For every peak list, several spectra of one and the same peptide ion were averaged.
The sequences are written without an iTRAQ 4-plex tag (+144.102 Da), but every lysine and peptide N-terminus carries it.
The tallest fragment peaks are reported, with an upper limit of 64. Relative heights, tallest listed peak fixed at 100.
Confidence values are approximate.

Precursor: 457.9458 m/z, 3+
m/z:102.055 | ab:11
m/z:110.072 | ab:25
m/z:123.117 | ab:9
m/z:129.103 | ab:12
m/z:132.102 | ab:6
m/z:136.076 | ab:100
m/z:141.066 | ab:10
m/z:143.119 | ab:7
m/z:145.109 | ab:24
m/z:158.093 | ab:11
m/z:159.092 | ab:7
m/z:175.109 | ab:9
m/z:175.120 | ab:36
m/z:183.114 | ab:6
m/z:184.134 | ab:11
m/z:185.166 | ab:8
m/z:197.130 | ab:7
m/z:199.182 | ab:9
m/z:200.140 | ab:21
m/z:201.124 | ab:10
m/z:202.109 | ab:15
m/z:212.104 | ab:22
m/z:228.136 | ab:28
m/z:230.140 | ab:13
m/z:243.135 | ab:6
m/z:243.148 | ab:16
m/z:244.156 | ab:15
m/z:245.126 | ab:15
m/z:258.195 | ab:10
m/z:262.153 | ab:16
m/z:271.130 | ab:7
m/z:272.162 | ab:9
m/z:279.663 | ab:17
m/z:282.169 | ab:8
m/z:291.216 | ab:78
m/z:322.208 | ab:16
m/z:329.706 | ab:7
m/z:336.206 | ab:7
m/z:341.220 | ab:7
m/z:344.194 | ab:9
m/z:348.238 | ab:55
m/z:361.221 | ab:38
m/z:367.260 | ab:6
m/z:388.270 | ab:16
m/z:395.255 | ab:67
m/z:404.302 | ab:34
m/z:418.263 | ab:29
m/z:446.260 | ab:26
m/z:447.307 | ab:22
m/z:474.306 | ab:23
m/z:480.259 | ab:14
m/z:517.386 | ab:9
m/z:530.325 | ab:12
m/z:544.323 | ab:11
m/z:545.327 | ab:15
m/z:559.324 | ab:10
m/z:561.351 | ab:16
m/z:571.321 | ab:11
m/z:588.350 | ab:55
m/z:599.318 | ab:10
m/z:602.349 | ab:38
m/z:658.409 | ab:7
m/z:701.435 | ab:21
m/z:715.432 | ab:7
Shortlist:
1) IHYLINIVSR: 99%
Mods: only the fixed ones
Calculated mass: 1370.8156 Da
Backbone bonds with an ion: 9 of 9
Order taken from the database: none
Peaks accounted for: immonium H = 110.072; immonium Y = 136.076; cleaved tag = 145.109; y1-NH3 = 158.093; y1 = 175.120; y2-NH3 = 245.126; b1 = 258.195; y2 = 262.153; b3 2+ = 279.663; b4 2+ = 336.206; int. LIN = 341.220; y3-NH3 = 344.194; y3 = 361.221; a2 = 367.260; b2 = 395.255; y4 = 474.306; a3 = 530.325; y5-NH3 = 571.321; y5 = 588.350; y6 = 701.435

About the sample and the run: Taxon: Plasmodium falciparum. The fragmentation method was HCD.